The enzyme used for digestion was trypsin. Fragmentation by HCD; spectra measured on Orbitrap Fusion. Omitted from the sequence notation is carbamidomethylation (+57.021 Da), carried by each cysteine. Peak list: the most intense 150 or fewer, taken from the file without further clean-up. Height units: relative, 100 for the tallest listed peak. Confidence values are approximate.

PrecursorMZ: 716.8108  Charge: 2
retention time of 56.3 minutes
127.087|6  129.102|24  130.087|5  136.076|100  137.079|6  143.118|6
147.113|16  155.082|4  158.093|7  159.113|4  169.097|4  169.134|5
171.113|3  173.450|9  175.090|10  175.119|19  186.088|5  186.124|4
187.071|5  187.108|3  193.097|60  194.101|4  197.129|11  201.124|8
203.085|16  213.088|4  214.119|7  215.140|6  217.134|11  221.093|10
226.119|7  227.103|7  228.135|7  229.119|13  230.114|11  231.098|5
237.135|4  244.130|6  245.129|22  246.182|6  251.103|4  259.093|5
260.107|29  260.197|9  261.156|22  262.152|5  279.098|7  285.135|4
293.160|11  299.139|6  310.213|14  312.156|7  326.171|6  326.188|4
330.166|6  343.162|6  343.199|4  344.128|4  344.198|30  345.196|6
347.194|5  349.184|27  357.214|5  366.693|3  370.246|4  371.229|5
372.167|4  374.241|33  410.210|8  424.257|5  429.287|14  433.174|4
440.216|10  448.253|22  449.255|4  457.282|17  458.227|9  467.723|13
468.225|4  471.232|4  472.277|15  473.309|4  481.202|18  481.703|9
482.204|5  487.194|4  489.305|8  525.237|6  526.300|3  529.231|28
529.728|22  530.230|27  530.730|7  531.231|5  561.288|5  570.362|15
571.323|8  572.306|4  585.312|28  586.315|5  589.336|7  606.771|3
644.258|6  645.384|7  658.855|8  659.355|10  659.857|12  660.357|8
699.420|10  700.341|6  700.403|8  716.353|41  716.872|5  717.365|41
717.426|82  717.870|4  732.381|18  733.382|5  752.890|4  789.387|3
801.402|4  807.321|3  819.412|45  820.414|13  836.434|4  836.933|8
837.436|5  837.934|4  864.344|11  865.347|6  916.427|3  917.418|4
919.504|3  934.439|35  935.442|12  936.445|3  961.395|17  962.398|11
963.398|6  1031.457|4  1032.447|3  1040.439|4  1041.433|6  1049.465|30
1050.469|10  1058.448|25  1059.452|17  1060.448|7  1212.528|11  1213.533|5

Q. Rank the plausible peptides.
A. GYYDN[Deamidated]SFHVSSR
Confidence: near certain
Not ruled out: none in contention

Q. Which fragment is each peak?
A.
imm. Y: 136.076
a2: 193.097
y7: 819.412
y8: 934.439
y9: 1049.465
y5: 585.312
y3: 349.184
y4: 448.253
y1: 175.119
y6: 732.381
y7 13C: 820.414
y8++: 467.723
y8 13C: 935.442
y10: 1212.528
b2: 221.093
y9 13C: 1050.469
y7++: 410.210
y1-NH3: 158.093
imm. Y 13C: 137.079
y9++: 525.237
y6 13C: 733.382
y2: 262.152
y5 13C: 586.315
y10 13C: 1213.533
y8++ 13C: 468.225
int(N[Deamidated]SFH): 487.194
int(SFHV): 471.232
y4 13C: 449.255
y9-H2O: 1031.457
int(SFH): 372.167
y8-NH3: 917.418
y7-H2O: 801.402
a2 13C: 194.101
y10++: 606.771
y9-NH3: 1032.447
y8-H2O: 916.427
y6++: 366.693
y8 13C2: 936.445

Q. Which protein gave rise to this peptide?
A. Anaerobic ribonucleoside-triphosphate reductase (nrdD, D5RA83), residues 592 to 603.

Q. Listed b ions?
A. b2.

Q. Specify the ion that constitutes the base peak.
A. The annotation at m/z 136.076 is imm. Y, which stands for the immonium ion of tyrosine.